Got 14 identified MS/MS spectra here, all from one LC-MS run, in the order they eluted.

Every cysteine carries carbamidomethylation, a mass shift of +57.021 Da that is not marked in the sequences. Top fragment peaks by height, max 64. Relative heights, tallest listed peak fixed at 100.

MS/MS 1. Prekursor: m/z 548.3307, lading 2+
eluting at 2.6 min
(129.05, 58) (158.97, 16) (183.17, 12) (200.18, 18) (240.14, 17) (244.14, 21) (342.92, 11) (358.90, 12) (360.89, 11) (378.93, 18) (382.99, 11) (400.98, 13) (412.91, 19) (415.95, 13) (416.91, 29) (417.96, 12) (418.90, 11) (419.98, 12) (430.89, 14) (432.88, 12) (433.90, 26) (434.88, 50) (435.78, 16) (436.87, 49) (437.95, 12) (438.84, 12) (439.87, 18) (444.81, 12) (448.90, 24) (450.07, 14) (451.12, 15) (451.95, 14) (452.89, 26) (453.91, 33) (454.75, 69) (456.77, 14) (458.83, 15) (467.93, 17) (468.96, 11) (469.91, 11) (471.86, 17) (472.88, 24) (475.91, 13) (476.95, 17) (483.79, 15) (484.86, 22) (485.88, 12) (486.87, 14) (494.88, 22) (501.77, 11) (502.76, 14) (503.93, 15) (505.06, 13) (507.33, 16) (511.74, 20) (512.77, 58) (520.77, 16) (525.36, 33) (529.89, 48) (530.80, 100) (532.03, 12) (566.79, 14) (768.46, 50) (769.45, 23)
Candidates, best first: {"AQKPVEKAPK": "90%"}
Bond coverage: 4 of 9 | Precursor neutral mass: 1094.647 Da
Identified fragments:
| m/z | ion |
|---|---|
| 129.05 | y1-H2O |
| 183.17 | b2-NH3 |
| 200.18 | b2 |
| 244.14 | y2 |
| 448.90 | y8++ |
| 507.33 | b5-NH3 |
| 512.77 | y9++ |
| 768.46 | y7 |
| 769.45 | y7 13C |

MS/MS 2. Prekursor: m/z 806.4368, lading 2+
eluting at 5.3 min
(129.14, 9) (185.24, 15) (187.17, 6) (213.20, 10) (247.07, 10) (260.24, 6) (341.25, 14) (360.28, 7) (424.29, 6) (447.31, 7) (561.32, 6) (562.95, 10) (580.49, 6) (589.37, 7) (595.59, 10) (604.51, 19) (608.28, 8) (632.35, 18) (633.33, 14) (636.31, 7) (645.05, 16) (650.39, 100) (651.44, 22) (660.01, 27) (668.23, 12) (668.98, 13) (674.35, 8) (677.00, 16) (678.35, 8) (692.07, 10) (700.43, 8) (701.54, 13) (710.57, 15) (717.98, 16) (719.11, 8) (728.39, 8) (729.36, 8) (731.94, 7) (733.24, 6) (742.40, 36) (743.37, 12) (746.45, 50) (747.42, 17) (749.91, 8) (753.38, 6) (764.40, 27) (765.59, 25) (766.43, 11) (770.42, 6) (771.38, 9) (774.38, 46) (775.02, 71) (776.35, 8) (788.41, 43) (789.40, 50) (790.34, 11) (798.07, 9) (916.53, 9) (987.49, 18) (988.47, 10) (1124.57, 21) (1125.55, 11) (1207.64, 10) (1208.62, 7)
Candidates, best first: {"IVQM[Oxidation]HANKREEIK": "90%"}
Bond coverage: 8 of 12 | Precursor neutral mass: 1610.859 Da
Identified fragments:
| m/z | ion |
|---|---|
| 129.14 | y1-H2O |
| 185.24 | a2 |
| 213.20 | b2 |
| 260.24 | y2 |
| 341.25 | b3 |
| 562.95 | y9++ |
| 608.28 | b5-NH3 |
| 636.31 | y10++ |
| 674.35 | y5 |
| 677.00 | b11++ |
| 678.35 | b6-H2O |
| 700.43 | y11++ |
| 749.91 | y12++ |
| 916.53 | y7 |
| 987.49 | y8 |
| 988.47 | y8 13C |
| 1124.57 | y9 |
| 1125.55 | y9 13C |

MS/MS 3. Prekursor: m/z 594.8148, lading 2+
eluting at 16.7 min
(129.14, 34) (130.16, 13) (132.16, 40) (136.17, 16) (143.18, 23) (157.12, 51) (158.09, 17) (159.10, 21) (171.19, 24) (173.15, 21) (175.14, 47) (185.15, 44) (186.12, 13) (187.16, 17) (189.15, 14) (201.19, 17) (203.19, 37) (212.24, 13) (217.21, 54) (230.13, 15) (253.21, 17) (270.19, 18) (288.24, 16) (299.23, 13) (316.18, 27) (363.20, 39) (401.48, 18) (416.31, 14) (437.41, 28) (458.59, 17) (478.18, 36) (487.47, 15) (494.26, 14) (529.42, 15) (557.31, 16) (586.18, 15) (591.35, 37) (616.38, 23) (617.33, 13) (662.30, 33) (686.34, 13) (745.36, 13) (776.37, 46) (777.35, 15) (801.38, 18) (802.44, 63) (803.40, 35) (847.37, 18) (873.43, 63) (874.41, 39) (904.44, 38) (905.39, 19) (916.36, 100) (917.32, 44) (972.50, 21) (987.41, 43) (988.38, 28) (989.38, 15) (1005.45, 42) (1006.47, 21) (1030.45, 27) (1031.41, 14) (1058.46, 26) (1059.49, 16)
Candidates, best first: {"TDVAGEAEKLR": "99%"}
Bond coverage: 8 of 10 | Precursor neutral mass: 1187.615 Da
Identified fragments:
| m/z | ion |
|---|---|
| 157.12 | y1-H2O |
| 175.14 | y1 |
| 189.15 | a2 |
| 217.21 | b2 |
| 270.19 | y2-H2O |
| 288.24 | y2 |
| 316.18 | b3 |
| 416.31 | y3 |
| 437.41 | y8++ |
| 616.38 | y5 |
| 745.36 | y6 |
| 802.44 | y7 |
| 803.40 | y7 13C |
| 873.43 | y8 |
| 874.41 | y8 13C |
| 972.50 | y9 |

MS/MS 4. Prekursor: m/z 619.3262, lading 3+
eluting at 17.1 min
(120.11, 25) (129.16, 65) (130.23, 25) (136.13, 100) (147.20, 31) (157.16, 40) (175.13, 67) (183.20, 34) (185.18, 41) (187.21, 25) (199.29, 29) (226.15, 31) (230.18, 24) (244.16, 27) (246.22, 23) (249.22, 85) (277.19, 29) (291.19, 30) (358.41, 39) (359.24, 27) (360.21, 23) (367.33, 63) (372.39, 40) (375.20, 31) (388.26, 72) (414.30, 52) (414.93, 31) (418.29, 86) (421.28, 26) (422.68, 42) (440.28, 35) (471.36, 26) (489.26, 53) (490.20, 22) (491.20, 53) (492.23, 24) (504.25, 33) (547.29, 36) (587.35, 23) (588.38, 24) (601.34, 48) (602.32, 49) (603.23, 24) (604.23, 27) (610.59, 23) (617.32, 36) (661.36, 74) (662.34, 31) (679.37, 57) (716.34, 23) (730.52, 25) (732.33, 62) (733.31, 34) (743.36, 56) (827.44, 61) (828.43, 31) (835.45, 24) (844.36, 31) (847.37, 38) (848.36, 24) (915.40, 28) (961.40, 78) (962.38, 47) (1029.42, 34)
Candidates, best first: {"AFREDPQANPLKTPSGK": "99%"}
Bond coverage: 12 of 16 | Precursor neutral mass: 1854.957 Da
Identified fragments:
| m/z | ion |
|---|---|
| 120.11 | immonium F |
| 129.16 | y1-H2O |
| 147.20 | y1 |
| 187.21 | y2-NH3 |
| 291.19 | y3 |
| 375.20 | b3 |
| 388.26 | y4 |
| 414.30 | y8++ |
| 422.68 | b7++ |
| 471.36 | y9++ |
| 489.26 | y5 |
| 490.20 | y5 13C |
| 504.25 | b4 |
| 610.59 | y12-H2O++ |
| 617.32 | y6 |
| 716.34 | b6 |
| 730.52 | y7 |
| 844.36 | b7 |
| 915.40 | b8 |
| 1029.42 | b9 |

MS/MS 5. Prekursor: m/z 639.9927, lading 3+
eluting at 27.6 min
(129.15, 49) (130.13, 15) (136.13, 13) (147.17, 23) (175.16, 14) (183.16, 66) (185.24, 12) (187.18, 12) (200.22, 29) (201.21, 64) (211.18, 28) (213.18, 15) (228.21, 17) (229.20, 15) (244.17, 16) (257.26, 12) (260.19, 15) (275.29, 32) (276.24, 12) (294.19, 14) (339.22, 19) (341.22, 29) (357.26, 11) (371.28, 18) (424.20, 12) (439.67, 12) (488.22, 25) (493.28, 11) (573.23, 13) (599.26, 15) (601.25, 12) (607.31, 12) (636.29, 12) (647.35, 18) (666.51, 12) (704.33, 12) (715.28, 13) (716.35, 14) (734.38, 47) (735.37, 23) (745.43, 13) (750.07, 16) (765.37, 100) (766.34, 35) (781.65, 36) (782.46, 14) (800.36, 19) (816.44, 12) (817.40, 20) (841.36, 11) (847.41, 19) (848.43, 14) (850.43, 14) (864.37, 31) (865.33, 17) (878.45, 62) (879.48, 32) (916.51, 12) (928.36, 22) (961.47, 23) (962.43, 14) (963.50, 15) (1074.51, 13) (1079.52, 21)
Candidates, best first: {"EVQPDQM[Oxidation]INISGSLDKK": "99%"}
Bond coverage: 8 of 16 | Precursor neutral mass: 1916.956 Da
Identified fragments:
| m/z | ion |
|---|---|
| 129.15 | y1-H2O |
| 147.17 | y1 |
| 201.21 | a2 |
| 275.29 | y2 |
| 357.26 | b3 |
| 424.20 | y8++ |
| 636.29 | b11++ |
| 647.35 | y6 |
| 716.35 | y7-H2O |
| 734.38 | y7 |
| 735.37 | y7 13C |
| 781.65 | y14++ |
| 847.41 | y8 |
| 961.47 | y9 |
| 962.43 | y9 13C |
| 1074.51 | y10 |

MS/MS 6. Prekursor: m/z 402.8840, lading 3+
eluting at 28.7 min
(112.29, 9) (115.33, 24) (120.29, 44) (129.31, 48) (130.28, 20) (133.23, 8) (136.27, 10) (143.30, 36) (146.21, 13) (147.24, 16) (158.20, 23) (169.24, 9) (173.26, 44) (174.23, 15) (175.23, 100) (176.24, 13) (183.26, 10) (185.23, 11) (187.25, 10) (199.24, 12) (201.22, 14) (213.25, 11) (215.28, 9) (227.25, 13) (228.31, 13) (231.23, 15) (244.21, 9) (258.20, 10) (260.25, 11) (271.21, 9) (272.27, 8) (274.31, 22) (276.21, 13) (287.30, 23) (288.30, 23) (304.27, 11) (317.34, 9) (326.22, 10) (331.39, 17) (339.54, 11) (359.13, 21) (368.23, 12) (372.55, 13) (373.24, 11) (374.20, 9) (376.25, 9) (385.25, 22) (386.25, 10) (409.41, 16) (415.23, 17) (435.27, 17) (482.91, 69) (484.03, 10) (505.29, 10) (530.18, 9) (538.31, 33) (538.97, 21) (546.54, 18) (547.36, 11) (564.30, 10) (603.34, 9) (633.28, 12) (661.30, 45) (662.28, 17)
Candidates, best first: {"GGQFRPEFLR": "99%"}
Bond coverage: 7 of 9 | Precursor neutral mass: 1205.630 Da
Identified fragments:
| m/z | ion |
|---|---|
| 120.29 | immonium F |
| 175.23 | y1 |
| 288.30 | y2 |
| 331.39 | y5++ |
| 409.41 | y6++ |
| 435.27 | y3 |
| 482.91 | y7++ |
| 564.30 | y4 |
| 661.30 | y5 |
| 662.28 | y5 13C |

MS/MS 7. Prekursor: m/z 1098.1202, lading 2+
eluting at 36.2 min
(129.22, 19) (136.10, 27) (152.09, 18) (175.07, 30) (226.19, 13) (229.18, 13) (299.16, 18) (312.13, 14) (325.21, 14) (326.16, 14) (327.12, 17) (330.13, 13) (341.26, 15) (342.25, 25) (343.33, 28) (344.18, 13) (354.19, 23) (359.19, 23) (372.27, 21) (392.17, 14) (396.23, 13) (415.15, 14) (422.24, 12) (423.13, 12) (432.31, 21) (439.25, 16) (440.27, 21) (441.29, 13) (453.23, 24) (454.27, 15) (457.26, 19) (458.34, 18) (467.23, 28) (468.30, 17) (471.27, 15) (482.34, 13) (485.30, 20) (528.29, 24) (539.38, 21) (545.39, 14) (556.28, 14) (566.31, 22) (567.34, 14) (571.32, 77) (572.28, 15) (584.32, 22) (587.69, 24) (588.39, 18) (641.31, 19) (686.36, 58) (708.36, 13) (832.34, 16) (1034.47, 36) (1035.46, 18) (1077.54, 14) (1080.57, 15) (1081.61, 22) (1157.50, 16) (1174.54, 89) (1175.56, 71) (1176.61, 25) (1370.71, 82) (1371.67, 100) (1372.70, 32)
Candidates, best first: {"IGAGSVVLQPVPPHTTAAGVPAR": "90%"}
Bond coverage: 8 of 22 | Precursor neutral mass: 2194.226 Da
Identified fragments:
| m/z | ion |
|---|---|
| 175.07 | y1 |
| 299.16 | b4 |
| 325.21 | y3-H2O |
| 326.16 | y3-NH3 |
| 457.26 | a6 |
| 467.23 | b6-H2O |
| 485.30 | b6 |
| 539.38 | y11++ |
| 556.28 | a7 |
| 566.31 | b7-H2O |
| 584.32 | b7 |
| 587.69 | y12++ |
| 641.31 | y7 |
| 686.36 | y14++ |
| 1077.54 | y11 |
| 1174.54 | y12 |
| 1175.56 | y12 13C |
| 1370.71 | y14 |

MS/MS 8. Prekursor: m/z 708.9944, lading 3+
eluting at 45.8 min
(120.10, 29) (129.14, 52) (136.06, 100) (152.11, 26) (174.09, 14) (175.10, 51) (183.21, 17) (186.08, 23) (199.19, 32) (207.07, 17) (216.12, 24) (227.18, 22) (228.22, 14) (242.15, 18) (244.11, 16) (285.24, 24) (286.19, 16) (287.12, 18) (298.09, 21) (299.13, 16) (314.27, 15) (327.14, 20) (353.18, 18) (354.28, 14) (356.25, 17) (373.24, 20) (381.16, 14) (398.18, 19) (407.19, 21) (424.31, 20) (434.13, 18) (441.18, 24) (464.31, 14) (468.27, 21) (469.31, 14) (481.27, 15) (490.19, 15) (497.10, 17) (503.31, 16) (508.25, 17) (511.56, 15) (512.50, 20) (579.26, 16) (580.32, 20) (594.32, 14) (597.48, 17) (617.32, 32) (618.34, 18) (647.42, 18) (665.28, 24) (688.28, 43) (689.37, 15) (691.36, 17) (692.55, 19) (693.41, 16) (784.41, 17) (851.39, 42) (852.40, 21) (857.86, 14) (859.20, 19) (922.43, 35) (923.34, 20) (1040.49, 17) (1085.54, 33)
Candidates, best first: {"SGECPPPDTVYAYANSLQR": "99%"}
Bond coverage: 9 of 18 | Precursor neutral mass: 2123.961 Da
Identified fragments:
| m/z | ion |
|---|---|
| 136.06 | immonium Y |
| 152.11 | y2++ |
| 175.10 | y1 |
| 398.18 | y3-H2O |
| 434.13 | b4 |
| 503.31 | y4 |
| 617.32 | y5 |
| 688.28 | y6 |
| 689.37 | y6 13C |
| 851.39 | y7 |
| 852.40 | y7 13C |
| 922.43 | y8 |
| 1040.49 | b10 |
| 1085.54 | y9 |

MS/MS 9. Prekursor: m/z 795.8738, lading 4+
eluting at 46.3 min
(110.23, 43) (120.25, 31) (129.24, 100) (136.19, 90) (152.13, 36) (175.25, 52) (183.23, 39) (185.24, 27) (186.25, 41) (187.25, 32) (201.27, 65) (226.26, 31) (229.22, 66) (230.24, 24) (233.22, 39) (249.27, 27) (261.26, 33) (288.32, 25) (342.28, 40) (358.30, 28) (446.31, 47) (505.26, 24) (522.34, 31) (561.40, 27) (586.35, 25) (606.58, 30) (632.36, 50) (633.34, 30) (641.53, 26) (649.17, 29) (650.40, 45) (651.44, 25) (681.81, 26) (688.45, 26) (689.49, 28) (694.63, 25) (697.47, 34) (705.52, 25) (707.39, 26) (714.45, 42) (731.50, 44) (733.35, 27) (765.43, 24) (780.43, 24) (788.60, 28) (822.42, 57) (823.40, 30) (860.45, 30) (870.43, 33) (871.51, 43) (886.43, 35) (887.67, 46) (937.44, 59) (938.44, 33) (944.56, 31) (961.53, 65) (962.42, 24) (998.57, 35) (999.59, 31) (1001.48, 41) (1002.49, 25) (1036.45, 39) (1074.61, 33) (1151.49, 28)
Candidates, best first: {"LDLYGKVDGLHYFSDNKDVDGDQTYM[Oxidation]R": "90%"}
Bond coverage: 12 of 26 | Precursor neutral mass: 3179.466 Da
Identified fragments:
| m/z | ion |
|---|---|
| 110.23 | immonium H |
| 120.25 | immonium F |
| 136.19 | immonium Y |
| 175.25 | y1 |
| 201.27 | a2 |
| 229.22 | b2 |
| 342.28 | b3 |
| 505.26 | b4 |
| 586.35 | y4 |
| 606.58 | b11++ |
| 694.63 | b18+++ |
| 714.45 | y5 |
| 886.43 | y7 |
| 944.56 | b9-NH3 |
| 961.53 | b9 |
| 962.42 | b9 13C |
| 1001.48 | y8 |
| 1002.49 | y8 13C |
| 1074.61 | b10 |

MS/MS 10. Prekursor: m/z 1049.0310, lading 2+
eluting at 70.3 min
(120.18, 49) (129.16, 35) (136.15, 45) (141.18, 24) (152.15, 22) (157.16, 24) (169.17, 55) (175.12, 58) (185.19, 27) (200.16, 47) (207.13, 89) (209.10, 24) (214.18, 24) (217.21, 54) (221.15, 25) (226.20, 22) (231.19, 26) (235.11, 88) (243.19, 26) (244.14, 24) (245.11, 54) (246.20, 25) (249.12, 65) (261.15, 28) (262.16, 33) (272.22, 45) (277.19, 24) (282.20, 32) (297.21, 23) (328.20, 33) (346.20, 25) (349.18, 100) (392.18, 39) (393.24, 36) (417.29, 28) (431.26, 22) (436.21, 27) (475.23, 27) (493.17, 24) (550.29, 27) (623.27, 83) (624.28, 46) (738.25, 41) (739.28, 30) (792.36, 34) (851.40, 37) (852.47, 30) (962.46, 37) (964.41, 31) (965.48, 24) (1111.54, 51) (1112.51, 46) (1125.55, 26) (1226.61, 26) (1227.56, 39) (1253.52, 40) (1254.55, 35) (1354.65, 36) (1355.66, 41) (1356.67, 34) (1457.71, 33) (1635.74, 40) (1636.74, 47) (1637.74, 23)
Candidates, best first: {"SFNIPALTGAYGIIENSSSR": "99%"}
Bond coverage: 11 of 19 | Precursor neutral mass: 2096.047 Da
Identified fragments:
| m/z | ion |
|---|---|
| 120.18 | immonium F |
| 136.15 | immonium Y |
| 157.16 | y1-H2O |
| 175.12 | y1 |
| 207.13 | a2 |
| 235.11 | b2 |
| 262.16 | y2 |
| 349.18 | y3 or b3 |
| 436.21 | y4 |
| 550.29 | y5 |
| 792.36 | y7 |
| 962.46 | y9 |
| 1125.55 | y10 |
| 1253.52 | y12 |
| 1254.55 | y12 13C |
| 1354.65 | y13 |
| 1635.74 | y16 |
| 1636.74 | y16 13C |

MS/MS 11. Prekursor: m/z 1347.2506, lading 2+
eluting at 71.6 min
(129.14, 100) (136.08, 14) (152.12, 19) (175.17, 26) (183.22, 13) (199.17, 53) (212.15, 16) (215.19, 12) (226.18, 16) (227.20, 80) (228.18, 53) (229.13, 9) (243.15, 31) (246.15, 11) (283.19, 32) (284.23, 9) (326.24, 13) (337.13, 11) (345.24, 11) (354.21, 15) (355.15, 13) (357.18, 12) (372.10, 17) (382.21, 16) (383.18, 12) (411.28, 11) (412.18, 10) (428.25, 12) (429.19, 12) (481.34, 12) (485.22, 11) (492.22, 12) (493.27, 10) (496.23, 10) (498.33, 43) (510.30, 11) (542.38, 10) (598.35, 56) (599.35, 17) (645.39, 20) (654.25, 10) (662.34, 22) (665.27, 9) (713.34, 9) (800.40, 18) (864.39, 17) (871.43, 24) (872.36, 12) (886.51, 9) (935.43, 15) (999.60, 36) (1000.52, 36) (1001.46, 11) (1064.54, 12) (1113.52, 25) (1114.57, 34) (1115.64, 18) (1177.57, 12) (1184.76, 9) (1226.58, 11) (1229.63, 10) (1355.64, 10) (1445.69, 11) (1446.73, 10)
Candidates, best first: {"LIVKPNAVNGELSEDDIQLFPLLR": "90%"}
Bond coverage: 10 of 23 | Precursor neutral mass: 2692.487 Da
Identified fragments:
| m/z | ion |
|---|---|
| 175.17 | y1 |
| 199.17 | a2 |
| 227.20 | b2 |
| 326.24 | b3 |
| 481.34 | y4-NH3 |
| 498.33 | y4 |
| 645.39 | y5 |
| 886.51 | y7 |
| 999.60 | y8 |
| 1114.57 | y9 |
| 1115.64 | y9 13C |
| 1184.76 | y21++ |
| 1229.63 | y10 |
| 1445.69 | y12 |
| 1446.73 | y12 13C |

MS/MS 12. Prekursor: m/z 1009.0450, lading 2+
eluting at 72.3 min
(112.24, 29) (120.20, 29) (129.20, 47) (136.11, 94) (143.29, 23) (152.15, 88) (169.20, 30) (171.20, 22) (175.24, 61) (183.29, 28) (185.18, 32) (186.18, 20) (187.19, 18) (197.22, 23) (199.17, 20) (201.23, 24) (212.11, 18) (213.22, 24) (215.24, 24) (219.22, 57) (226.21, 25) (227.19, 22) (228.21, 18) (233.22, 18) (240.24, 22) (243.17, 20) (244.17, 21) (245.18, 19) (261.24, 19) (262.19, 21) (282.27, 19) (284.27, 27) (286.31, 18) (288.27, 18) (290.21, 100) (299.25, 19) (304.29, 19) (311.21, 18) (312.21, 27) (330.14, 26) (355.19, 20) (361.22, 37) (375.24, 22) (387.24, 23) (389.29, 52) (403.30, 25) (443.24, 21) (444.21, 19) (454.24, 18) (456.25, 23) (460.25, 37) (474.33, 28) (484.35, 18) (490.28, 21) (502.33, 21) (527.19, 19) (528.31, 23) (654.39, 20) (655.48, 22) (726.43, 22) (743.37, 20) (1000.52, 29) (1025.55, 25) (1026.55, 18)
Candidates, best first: {"AFAVLFNVLGIEAPDRER": "90%"}
Bond coverage: 8 of 17 | Precursor neutral mass: 2016.075 Da
Identified fragments:
| m/z | ion |
|---|---|
| 120.20 | immonium F |
| 175.24 | y1 |
| 201.23 | b2-H2O |
| 219.22 | b2 |
| 262.19 | a3 |
| 290.21 | b3 |
| 304.29 | y2 |
| 361.22 | a4 |
| 389.29 | b4 |
| 460.25 | y3 |
| 474.33 | a5 |
| 484.35 | b5-H2O |
| 502.33 | b5 |
| 654.39 | y5-H2O |
| 726.43 | y6-NH3 |
| 743.37 | y6 |
| 1025.55 | y9-NH3 |
| 1026.55 | y9-NH3 13C |

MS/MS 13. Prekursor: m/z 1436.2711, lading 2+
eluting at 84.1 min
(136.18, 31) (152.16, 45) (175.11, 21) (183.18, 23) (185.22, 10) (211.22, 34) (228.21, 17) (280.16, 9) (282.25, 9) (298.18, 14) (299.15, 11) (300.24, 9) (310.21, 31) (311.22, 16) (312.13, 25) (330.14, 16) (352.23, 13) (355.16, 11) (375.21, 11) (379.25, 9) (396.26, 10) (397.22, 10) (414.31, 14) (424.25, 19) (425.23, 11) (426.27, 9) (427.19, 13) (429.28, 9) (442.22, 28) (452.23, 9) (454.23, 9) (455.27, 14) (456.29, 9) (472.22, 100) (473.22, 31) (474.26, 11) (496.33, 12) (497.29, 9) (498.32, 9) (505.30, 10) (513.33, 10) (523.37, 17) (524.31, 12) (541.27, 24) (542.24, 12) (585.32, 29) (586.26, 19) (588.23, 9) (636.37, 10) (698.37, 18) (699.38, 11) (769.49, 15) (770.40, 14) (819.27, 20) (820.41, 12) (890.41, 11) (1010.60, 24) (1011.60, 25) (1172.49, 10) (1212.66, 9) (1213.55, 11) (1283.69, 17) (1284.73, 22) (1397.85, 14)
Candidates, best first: {"SGSPLVIGLGM[Oxidation]GENFIASDQLALLPVTR": "90%"}
Bond coverage: 11 of 27 | Precursor neutral mass: 2870.528 Da
Identified fragments:
| m/z | ion |
|---|---|
| 175.11 | y1 |
| 375.21 | y3 |
| 424.25 | b5-H2O |
| 442.22 | b5 |
| 454.23 | y4-H2O |
| 455.27 | y4-NH3 |
| 472.22 | y4 |
| 473.22 | y4 13C |
| 513.33 | a6 |
| 541.27 | b6 |
| 542.24 | b6 13C |
| 585.32 | y5 |
| 636.37 | b7-H2O |
| 698.37 | y6 |
| 769.49 | y7 |
| 1010.60 | y9 |
| 1212.66 | y11 |
| 1283.69 | y12 |

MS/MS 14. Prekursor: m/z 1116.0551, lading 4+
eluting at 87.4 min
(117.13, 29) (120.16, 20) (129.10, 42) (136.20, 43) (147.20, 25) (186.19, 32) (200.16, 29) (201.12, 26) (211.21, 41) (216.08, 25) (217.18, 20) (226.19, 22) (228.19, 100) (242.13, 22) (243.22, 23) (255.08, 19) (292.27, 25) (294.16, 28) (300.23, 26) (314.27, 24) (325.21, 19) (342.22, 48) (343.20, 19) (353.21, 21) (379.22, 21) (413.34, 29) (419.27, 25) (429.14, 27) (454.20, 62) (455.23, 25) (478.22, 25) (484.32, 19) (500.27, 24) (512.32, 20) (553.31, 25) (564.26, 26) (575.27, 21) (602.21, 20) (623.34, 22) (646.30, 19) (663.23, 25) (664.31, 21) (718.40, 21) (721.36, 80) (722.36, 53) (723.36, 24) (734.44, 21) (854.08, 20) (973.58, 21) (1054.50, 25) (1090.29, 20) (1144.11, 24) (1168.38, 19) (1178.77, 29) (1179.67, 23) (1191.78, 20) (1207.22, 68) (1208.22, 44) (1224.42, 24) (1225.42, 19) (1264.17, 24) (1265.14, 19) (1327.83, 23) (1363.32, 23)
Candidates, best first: {"VQNASYQVAAYLADEIAKLGPYEFICTGRPDEGIPAVCFK": "90%"}
Bond coverage: 17 of 39 | Precursor neutral mass: 4460.191 Da
Identified fragments:
| m/z | ion |
|---|---|
| 120.16 | immonium F |
| 129.10 | y1-H2O |
| 136.20 | immonium Y |
| 147.20 | y1 |
| 200.16 | a2 |
| 211.21 | b2-NH3 |
| 228.19 | b2 |
| 294.16 | y2 |
| 314.27 | a3 |
| 325.21 | b3-NH3 |
| 342.22 | b3 |
| 413.34 | b4 |
| 454.20 | y3 |
| 455.23 | y3 13C |
| 500.27 | b5 |
| 553.31 | y4 |
| 646.30 | b6-NH3 |
| 663.23 | b6 |
| 721.36 | y6 |
| 854.08 | y15++ |
| 1144.11 | y30+++ |
| 1178.77 | y20++ |
| 1207.22 | y21++ |
| 1224.42 | y33+++ |
| 1327.83 | y23++ |
| 1363.32 | y24++ |

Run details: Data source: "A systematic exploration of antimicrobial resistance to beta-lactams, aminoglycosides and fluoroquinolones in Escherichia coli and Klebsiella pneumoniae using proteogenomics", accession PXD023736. The sample was obtained from Escherichia coli. The sample: material: cell pellet; medium: Mueller-Hinton II broth; time: overnight culture. The enzyme used for digestion was trypsin. Acquired on Orbitrap Fusion Lumos with HCD. Fragment masses are of low resolution, good to about 0.5 m/z.